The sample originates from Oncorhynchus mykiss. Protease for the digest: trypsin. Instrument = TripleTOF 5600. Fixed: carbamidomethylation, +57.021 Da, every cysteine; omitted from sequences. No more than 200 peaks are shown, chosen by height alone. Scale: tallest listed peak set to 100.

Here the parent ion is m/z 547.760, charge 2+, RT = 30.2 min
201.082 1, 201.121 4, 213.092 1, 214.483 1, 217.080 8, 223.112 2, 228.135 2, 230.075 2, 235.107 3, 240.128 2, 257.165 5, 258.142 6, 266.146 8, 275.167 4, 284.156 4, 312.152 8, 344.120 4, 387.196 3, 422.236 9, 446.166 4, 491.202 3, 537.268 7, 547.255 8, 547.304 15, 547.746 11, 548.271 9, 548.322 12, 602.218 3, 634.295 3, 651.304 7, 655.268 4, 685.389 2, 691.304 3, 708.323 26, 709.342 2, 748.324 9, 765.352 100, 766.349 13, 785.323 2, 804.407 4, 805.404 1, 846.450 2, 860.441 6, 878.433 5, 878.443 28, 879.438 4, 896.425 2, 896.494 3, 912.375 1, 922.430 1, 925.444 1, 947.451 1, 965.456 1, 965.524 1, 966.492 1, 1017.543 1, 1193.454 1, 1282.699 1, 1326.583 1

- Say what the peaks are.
  - 275.167: y(2) +QK
- 422.236: y(3) +F
- 537.268: y(4) +D
- 651.304: y(5) +N
- 708.323: y(6) +G
- 765.352: y(7) +G
- 878.433: y(8) +L
- 965.456: y(9) +S
- 217.080: b(2) +ES
- 258.142: y(2)-17
- 691.304: y(6)-17
- 748.324: y(7)-17
- 947.451: y(9)-18
- 312.152: b(3)-18
- 655.268: b(7)-18
- 201.121: internal SL
- 230.075: internal ND
- 766.349: y(7) iso1
- 879.438: y(8) iso1

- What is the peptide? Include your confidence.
  1. ESLGGNDFQK	99%